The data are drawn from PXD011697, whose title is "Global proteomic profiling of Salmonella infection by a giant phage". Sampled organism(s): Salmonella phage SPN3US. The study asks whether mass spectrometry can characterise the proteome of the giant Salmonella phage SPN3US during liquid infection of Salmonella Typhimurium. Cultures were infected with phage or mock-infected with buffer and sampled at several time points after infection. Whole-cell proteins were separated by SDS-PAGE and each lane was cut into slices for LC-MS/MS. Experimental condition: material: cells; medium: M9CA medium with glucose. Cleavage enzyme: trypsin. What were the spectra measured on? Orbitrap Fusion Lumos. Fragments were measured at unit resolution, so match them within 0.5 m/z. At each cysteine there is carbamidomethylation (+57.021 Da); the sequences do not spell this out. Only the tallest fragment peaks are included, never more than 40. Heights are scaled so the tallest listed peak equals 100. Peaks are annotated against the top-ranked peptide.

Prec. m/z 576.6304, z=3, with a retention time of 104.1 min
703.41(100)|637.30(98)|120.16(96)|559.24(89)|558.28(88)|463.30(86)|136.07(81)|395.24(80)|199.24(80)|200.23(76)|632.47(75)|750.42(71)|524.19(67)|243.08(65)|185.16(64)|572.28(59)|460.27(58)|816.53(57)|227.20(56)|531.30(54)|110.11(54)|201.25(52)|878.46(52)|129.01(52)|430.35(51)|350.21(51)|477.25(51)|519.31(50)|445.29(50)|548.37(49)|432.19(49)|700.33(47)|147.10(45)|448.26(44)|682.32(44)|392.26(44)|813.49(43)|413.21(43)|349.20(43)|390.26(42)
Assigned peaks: {"395.24": "y(3)+ +GYR", "524.19": "y(4)+ +E", "637.30": "y(5)+ +I", "750.42": "y(6)+ +L", "878.46": "y(7)+ +Q", "432.19": "b(4)+", "390.26": "b(7)++ +AYL", "136.07": "imm Y"}
Top hit: TQAMAYLAQLIEGYR
Estimated confidence: confident
PTMs: none | Calculated monoisotopic mass: 1726.8712 Da | Error: -1.1 ppm | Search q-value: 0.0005